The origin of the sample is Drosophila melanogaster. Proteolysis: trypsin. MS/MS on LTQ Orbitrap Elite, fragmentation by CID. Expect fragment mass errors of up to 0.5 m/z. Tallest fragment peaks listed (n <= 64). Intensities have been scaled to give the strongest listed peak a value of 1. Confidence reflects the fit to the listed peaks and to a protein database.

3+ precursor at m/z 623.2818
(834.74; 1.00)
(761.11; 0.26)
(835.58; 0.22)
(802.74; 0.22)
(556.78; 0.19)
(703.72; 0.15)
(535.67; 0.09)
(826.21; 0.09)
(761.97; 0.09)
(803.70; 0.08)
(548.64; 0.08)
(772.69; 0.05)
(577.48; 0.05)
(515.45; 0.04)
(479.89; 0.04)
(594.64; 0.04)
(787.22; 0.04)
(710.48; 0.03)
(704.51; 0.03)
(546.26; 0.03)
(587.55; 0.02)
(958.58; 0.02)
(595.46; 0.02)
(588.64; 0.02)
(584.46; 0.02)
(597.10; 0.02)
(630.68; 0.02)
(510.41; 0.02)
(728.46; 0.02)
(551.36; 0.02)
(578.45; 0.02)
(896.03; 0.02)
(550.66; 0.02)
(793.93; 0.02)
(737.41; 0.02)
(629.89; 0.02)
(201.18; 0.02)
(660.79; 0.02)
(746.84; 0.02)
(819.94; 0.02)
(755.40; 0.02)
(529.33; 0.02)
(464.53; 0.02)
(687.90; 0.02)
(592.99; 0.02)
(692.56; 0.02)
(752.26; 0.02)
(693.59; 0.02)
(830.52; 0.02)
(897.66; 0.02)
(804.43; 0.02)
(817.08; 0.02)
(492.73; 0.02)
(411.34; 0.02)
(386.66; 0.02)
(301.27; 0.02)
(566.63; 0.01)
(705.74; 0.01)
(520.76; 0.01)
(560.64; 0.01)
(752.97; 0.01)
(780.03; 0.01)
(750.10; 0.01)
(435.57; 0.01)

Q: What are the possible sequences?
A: SIM(ox)DFYHHEDLSVMK - high, 99%

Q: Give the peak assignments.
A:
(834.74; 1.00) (y13^2)
(761.11; 0.26) (y12^2)
(835.58; 0.22) (none)
(802.74; 0.22) (none)
(556.78; 0.19) (y13^3)
(703.72; 0.15) (y11^2)
(535.67; 0.09) (none)
(826.21; 0.09) (none)
(761.97; 0.09) (none)
(803.70; 0.08) (none)
(548.64; 0.08) (none)
(772.69; 0.05) (none)
(577.48; 0.05) (y5)
(515.45; 0.04) (none)
(479.89; 0.04) (y8^2)
(594.64; 0.04) (none)
(787.22; 0.04) (none)
(710.48; 0.03) (none)
(704.51; 0.03) (none)
(546.26; 0.03) (none)
(587.55; 0.02) (none)
(958.58; 0.02) (y8)
(595.46; 0.02) (none)
(588.64; 0.02) (none)
(584.46; 0.02) (none)
(597.10; 0.02) (none)
(630.68; 0.02) (none)
(510.41; 0.02) (none)
(728.46; 0.02) (none)
(551.36; 0.02) (none)
(578.45; 0.02) (y5 iso1)
(896.03; 0.02) (none)
(550.66; 0.02) (none)
(793.93; 0.02) (none)
(737.41; 0.02) (none)
(629.89; 0.02) (y10^2)
(201.18; 0.02) (none)
(660.79; 0.02) (none)
(746.84; 0.02) (none)
(819.94; 0.02) (none)
(755.40; 0.02) (none)
(529.33; 0.02) (none)
(464.53; 0.02) (none)
(687.90; 0.02) (none)
(592.99; 0.02) (none)
(692.56; 0.02) (none)
(752.26; 0.02) (none)
(693.59; 0.02) (none)
(830.52; 0.02) (none)
(897.66; 0.02) (none)
(804.43; 0.02) (none)
(817.08; 0.02) (none)
(492.73; 0.02) (none)
(411.34; 0.02) (none)
(386.66; 0.02) (none)
(301.27; 0.02) (none)
(566.63; 0.01) (none)
(705.74; 0.01) (none)
(520.76; 0.01) (none)
(560.64; 0.01) (none)
(752.97; 0.01) (none)
(780.03; 0.01) (none)
(750.10; 0.01) (none)
(435.57; 0.01) (none)

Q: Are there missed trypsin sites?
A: There are none.